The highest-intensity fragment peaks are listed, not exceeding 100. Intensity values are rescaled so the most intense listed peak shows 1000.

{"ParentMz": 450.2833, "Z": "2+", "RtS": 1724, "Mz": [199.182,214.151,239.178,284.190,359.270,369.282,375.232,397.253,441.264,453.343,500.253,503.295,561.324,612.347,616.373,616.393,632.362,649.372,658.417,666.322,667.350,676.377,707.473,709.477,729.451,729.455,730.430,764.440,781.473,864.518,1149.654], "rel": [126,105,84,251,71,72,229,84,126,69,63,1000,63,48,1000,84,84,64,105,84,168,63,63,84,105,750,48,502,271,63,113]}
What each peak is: 375.232 (y3 +SIR) | 503.295 (y4 +Q) | 616.373 (y5 +I) | 729.455 (y6 +L) | 284.190 (b3 +GLL) | 612.347 (b6 +IQS) | 441.264 (precursor-H2O^2)
Interpretation: GLLIQSIR - 99%
Error: -8.8 ppm
Explained intensity: 56%
Backbone bonds with an ion: 5 of 7

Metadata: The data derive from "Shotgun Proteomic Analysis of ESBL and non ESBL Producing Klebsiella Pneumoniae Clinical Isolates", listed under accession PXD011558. organism=Klebsiella pneumoniae subsp. pneumoniae KP5-1. Protease for the digest: trypsin. These spectra were measured on TripleTOF 5600.